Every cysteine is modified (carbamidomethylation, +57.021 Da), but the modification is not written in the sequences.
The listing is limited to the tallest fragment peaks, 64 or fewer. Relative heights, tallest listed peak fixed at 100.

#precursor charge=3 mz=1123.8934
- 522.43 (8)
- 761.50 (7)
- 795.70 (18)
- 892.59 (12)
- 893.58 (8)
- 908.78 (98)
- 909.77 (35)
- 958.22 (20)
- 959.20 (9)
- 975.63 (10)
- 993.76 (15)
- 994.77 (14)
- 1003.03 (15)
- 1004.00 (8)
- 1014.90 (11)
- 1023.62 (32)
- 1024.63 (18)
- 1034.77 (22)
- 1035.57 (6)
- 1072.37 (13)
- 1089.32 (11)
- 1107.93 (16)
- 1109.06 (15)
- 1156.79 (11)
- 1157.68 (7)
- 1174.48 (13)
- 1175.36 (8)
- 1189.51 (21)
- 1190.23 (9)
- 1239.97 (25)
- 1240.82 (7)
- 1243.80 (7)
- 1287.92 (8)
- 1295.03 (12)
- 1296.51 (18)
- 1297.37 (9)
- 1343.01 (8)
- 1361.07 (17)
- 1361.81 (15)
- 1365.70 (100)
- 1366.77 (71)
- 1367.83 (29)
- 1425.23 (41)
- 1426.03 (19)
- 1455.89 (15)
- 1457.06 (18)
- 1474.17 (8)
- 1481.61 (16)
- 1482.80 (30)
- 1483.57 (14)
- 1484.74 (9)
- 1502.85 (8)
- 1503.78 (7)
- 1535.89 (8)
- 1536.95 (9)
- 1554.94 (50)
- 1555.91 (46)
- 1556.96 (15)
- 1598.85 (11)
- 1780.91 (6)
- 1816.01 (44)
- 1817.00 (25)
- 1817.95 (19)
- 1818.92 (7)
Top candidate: GVLHDKELTYSVIVPESHPNMPSTVTEAYR [0.99]
Modifications: none | Elemental formula: C149H233N39O48S | Bond coverage: 15 of 29 | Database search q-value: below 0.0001
What each peak is: 522.43: b5; 761.50: b7-H2O; 795.70: y14^2+; 892.59: b8; 893.58: b8 iso1; 908.78: y16^2+; 958.22: y17^2+; 975.63: b9-H2O; 993.76: b9; 1003.03: b18^2+; 1014.90: y18^2+; 1023.62: y9; 1024.63: y9 iso1; 1107.93: y20^2+; 1156.79: b10; 1157.68: b10 iso1; 1174.48: b21^2+; 1189.51: y21^2+; 1239.97: y22^2+; 1243.80: b11; 1296.51: y23^2+; 1343.01: b12; 1361.07: y24^2+; 1365.70: y12; 1366.77: y12 iso1; 1455.89: b13; 1481.61: b27^2+; 1502.85: y13; 1503.78: y13 iso1; 1536.95: b14-H2O; 1554.94: b14; 1555.91: b14 iso1; 1780.91: b16; 1816.01: y16; 1817.00: y16 iso1

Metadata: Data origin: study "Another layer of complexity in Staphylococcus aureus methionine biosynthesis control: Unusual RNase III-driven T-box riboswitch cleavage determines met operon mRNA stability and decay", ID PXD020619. The sample is from Staphylococcus aureus subsp. aureus str. Newman. Conditions of this sample: strain: Newman; material: cells; medium: chemically defined medium without methionine; treatment: methionine addition after methionine deprivation; dose: 10 mM methionine; time: 240 min after methionine addition; method: Orbitrap Elite, label-free. The peptides result from digestion with trypsin. The fragmentation method was CID. Fragment tolerance: 0.5 m/z.